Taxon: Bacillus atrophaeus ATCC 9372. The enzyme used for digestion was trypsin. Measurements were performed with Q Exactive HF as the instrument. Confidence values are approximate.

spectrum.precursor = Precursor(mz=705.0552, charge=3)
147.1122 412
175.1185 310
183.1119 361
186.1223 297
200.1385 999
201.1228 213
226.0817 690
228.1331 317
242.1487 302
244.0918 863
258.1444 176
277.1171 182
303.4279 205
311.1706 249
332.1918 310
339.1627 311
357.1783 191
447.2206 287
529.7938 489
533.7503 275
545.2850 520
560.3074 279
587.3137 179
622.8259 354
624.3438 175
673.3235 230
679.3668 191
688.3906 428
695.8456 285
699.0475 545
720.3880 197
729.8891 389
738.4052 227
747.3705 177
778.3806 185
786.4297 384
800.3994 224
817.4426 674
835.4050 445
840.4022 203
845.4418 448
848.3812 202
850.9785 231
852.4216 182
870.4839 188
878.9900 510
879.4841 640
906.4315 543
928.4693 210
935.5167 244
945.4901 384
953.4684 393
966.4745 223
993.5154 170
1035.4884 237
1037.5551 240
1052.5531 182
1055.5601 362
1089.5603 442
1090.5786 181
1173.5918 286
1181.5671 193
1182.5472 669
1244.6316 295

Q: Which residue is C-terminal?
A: It is lysine (K).

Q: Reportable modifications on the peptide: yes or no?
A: None to report.

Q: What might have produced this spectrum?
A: ENIGKLTIADLQEKIDNAK
Estimated probability: 99%

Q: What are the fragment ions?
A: 147.1122 = y1, 332.1918 = y3, 447.2206 = y4, 560.3074 = y5, 688.3906 = y6, 817.4426 = y7, 945.4901 = y8, 529.7938 = y9(2+), 1173.5918 = y10, 587.3137 = y10(2+), 1244.6316 = y11, 622.8259 = y11(2+), 679.3668 = y12(2+), 729.8891 = y13(2+), 786.4297 = y14(2+), 878.9900 = y16(2+), 244.0918 = b2, 357.1783 = b3, 1055.5601 = b10, 200.1385 = y2-H2O, 201.1228 = y2-NH3, 800.3994 = y7-NH3, 928.4693 = y8-NH3, 870.4839 = y16-NH3(2+), 226.0817 = b2-H2O, 339.1627 = b3-H2O, 738.4052 = b7-H2O, 1037.5551 = b10-H2O, 699.0475 = prec-H2O(3+), 186.1223 = internal GK, 228.1331 = internal NI, 242.1487 = internal LQ, 258.1444 = internal EK, 879.4841 = y16(2+) M+1